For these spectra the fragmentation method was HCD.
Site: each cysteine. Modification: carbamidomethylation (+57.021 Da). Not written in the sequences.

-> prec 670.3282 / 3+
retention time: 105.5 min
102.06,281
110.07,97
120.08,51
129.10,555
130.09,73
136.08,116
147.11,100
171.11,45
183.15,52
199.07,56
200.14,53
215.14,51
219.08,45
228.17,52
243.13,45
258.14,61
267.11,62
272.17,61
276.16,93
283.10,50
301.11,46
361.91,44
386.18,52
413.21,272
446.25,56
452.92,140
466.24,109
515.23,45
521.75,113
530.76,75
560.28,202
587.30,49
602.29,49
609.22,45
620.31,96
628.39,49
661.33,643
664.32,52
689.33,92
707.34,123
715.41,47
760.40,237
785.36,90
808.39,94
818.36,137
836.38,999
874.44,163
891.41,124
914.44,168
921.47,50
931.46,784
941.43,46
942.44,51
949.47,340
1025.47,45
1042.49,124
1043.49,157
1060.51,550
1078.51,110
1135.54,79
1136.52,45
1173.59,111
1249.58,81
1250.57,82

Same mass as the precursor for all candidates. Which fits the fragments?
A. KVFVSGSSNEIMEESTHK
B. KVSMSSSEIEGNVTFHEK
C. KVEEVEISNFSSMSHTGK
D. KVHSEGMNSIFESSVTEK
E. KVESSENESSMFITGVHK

The answer is KVSMSSSEIEGNVTFHEK, option B. Matched b and y ions stand at 3 for A, 23 for B, 3 for C, 4 for D and 4 for E.

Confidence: 99%
Annotated peaks: 836.38 = b8, 931.46 = y8, 661.33 = y5, 129.10 = y1-18, 1060.51 = y9, 949.47 = b9, 102.06 = Imm-E, 413.21 = y3, 760.40 = y6, 560.28 = y4, 914.44 = y8-17, 874.44 = y7, 1043.49 = y9-17, 818.36 = b8-18, 1042.49 = y9-18, 891.41 = y16^2, 707.34 = b7, 521.75 = y9-18^2, 1173.59 = y10, 1078.51 = b10, 466.24 = y8^2, 147.11 = y1, 110.07 = Imm-H, 620.31 = b6, 808.39 = a8, 276.16 = y2, 689.33 = b7-18, 1249.58 = b12, 1135.54 = b11, 530.76 = y9^2, 130.09 = y1-17, 267.11 = HE internal, 258.14 = y2-18, 446.25 = b4, 386.18 = TFH internal, 228.17 = b2, 664.32 = p-18^3, 120.08 = Imm-F, 215.14 = EI-28 internal, 921.47 = a9, 283.10 = EGN-18 internal, 587.30 = y10^2, 301.11 = EGN internal, 243.13 = EI internal, 515.23 = TFHE internal, 219.08 = SM internal